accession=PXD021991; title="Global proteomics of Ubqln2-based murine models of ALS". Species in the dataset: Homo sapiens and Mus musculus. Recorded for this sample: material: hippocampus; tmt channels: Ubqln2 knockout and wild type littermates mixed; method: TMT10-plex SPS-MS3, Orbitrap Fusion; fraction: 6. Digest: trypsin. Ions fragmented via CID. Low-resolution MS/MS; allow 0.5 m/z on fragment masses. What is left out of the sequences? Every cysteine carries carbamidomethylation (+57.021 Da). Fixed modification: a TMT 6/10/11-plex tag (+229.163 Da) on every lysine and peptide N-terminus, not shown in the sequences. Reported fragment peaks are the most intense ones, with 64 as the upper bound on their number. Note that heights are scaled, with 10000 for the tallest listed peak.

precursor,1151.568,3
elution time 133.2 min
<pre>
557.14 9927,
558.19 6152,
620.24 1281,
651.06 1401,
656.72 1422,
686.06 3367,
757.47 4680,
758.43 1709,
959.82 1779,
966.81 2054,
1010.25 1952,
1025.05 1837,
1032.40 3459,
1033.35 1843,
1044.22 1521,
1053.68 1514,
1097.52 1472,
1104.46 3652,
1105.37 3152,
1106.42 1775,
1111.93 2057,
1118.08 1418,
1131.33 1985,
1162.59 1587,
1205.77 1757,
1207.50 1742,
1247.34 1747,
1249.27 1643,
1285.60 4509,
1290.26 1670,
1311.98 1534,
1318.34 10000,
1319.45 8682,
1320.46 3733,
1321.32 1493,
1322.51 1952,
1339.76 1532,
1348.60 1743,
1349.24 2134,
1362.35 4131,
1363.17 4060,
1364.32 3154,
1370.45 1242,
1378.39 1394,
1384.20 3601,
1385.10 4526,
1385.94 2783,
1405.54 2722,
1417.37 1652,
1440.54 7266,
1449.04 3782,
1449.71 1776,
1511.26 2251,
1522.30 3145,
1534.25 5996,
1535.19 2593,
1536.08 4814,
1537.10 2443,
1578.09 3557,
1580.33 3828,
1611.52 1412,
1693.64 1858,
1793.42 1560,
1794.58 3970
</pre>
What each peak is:
y5	557.14
y6 +E	686.06
y7 +A	757.47
y9 +FQ	1032.40
y11 +SQ	1247.34
y14 +SST	1522.30
y18(2+)	959.82
y28(2+)	1511.26
b8	1104.46
b10 +TL	1318.34
b11 +S	1405.54
b24(2+)	1384.20
b25(2+) +E	1449.04
b28(2+) +PVE	1611.52
b23(2+) or y12	1348.60
y7 M+1	758.43
y9 M+1	1033.35
b8 M+1	1105.37
b10 M+1	1319.45
Peptide: SDTQQSEVTLSEPSVLSSTSQFQAEPVEGR, strong
Formula: C142[13C]4H235N38[15N]O57; Theoretical neutral mass: 3451.6794 Da; Share of listed intensity explained: 39%; Bond coverage: 12 of 29; Precursor neutral mass: 3451.682 Da